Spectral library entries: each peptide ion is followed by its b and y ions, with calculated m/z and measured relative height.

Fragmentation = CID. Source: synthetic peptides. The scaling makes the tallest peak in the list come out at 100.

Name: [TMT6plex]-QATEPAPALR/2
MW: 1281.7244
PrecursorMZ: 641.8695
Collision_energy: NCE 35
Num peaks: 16
358.229 28 b1
359.240 3 y3
429.266 15 b2
456.293 8 y4
463.259 5 y9(2+)
527.330 1 y5
530.314 15 b3
624.383 100 y6
659.356 68 b4
753.425 7 y7
756.409 4 b5
827.446 33 b6
854.473 19 y8
925.510 32 y9
995.536 10 b8
1108.620 13 b9

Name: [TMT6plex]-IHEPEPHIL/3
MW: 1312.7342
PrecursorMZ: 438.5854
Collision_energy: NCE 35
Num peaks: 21
132.102 1 y1
240.660 12 b2(2+)
245.186 8 y2
304.674 1 y5(2+)
305.182 49 b3(2+)
343.254 6 b1
353.200 31 y6(2+)
353.708 15 b4(2+)
382.245 1 y3
417.721 3 y7(2+)
418.229 22 b5(2+)
466.756 3 b6(2+)
479.298 23 y4
480.313 35 b2
535.285 100 b7(2+)
591.827 19 b8(2+)
608.340 2 y5
609.356 26 b3
705.393 27 y6
706.409 10 b4
835.451 4 b5

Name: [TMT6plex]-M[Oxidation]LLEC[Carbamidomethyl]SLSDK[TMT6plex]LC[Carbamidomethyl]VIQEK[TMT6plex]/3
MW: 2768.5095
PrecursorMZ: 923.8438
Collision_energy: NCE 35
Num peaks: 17
376.276 11 y1
633.377 22 y3
738.455 100 y8(2+)
746.461 11 y4
845.529 11 y5
882.986 22 b11(2+)
892.447 67 b5
896.026 11 y11(2+)
1005.560 11 y6
1012.535 22 b13(2+)
1019.557 22 y13(2+)
1069.077 22 b14(2+)
1084.079 11 y14(2+)
1133.106 11 b15(2+)
1140.621 11 y15(2+)
1197.628 22 b16(2+)
1294.622 22 b9

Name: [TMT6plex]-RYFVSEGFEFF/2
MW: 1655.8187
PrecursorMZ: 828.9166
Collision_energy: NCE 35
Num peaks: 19
313.155 4 y2
386.271 2 b1
442.197 2 y3
506.277 13 b6(2+)
534.787 9 b7(2+)
549.335 3 b2
608.322 19 b8(2+)
646.287 1 y5
672.843 100 b9(2+)
696.403 4 b3
746.377 39 b10(2+)
795.471 8 b4
882.503 2 b5
961.430 1 y8
1011.546 8 b6
1068.568 6 b7
1215.636 7 b8
1344.679 13 b9
1491.747 1 b10

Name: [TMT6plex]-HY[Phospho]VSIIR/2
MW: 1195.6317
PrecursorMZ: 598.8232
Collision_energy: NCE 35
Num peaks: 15
175.119 19 y1
288.203 48 y2
367.229 17 b1
398.683 16 b4(2+)
401.287 14 y3
455.225 9 b5(2+)
488.319 12 y4
511.767 18 b6(2+)
587.388 10 y5
610.259 14 b2
709.327 28 b3
796.359 20 b4
830.417 41 y6
909.443 36 b5
1022.527 100 b6

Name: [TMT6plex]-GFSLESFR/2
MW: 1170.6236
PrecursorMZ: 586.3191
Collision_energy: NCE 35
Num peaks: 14
175.119 8 y1
287.192 8 b1
322.187 5 y2
409.219 78 y3
434.260 10 b2
521.292 20 b3
538.262 5 y4
634.376 27 b4
651.346 5 y5
738.378 13 y6
763.419 100 b5
850.451 37 b6
885.446 8 y7
997.519 17 b7

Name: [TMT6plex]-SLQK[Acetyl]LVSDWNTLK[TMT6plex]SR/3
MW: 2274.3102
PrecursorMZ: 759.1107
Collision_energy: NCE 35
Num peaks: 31
317.202 3 b1
364.729 6 b4(2+)
417.274 2 y5(2+)
421.271 1 b5(2+)
430.286 3 b2
474.295 2 y6(2+)
558.345 15 b3
567.335 100 y7(2+)
619.409 3 y3
624.849 3 y8(2+)
668.365 6 y9(2+)
717.899 3 y10(2+)
728.450 12 b4
732.493 3 y4
772.420 1 b11(2+)
774.441 5 y11(2+)
833.541 3 y5
841.534 12 b5
859.494 6 y12(2+)
923.523 5 y13(2+)
940.603 9 b6
947.584 5 y6
980.065 5 y14(2+)
1007.591 4 b13(2+)
1027.635 3 b7
1051.107 7 b14(2+)
1133.663 4 y7
1142.662 25 b8
1248.690 2 y8
1335.722 4 y9
1434.790 2 y10

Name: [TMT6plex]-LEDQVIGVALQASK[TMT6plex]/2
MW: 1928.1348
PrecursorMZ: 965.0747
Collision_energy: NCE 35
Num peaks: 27
343.254 7 b1
376.276 10 y1
463.308 19 y2
472.297 17 b2
473.300 1 y7(2+)
534.345 22 y3
587.324 100 b3
662.403 20 y4
715.382 45 b4
775.488 28 y5
814.451 69 b5
846.525 71 y6
927.535 64 b6
945.593 14 y7
984.556 34 b7
1002.615 88 y8
1083.625 55 b8
1115.699 64 y9
1154.662 31 b9
1214.767 19 y10
1267.746 20 b10
1342.826 75 y11
1395.804 16 b11
1457.853 17 y12
1466.842 12 b12
1553.874 7 b13
1586.895 12 y13